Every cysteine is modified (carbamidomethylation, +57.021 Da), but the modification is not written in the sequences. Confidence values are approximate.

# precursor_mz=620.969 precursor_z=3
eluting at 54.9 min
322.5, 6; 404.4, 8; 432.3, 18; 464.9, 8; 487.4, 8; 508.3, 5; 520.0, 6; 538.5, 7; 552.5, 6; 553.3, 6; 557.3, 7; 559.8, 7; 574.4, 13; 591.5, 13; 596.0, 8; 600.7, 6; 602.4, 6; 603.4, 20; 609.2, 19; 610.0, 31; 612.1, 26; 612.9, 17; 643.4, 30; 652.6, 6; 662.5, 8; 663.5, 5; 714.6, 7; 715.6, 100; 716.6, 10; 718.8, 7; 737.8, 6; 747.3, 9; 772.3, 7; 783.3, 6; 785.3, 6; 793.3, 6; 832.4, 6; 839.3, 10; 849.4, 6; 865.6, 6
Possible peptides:
1. GGGFLPM(ox)TPMAAAPEGNVK (65%)
2. GGGFLPMTPM(ox)AAAPEGNVK (25%)
The site of the modification is ambiguous.
Protein's organism: Mus musculus
Precursor neutral mass: 1859.885 Da
Marked peaks under the best match: a5 = 404.4; b5 = 432.3; b12²⁺ = 574.4; b13²⁺ = 610.0; y6 = 643.4; y14²⁺ = 715.6

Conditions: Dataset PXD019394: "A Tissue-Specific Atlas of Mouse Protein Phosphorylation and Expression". The sample derives from Mus musculus. Experimental condition: run type: fraction series; material: brain; extract: whole proteome, in-gel tryptic digest; fraction: 2. Enzymatic digestion was performed using trypsin. Fragmentation: CID; instrument: LTQ Orbitrap. Fragment masses are of low resolution, good to about 0.5 m/z.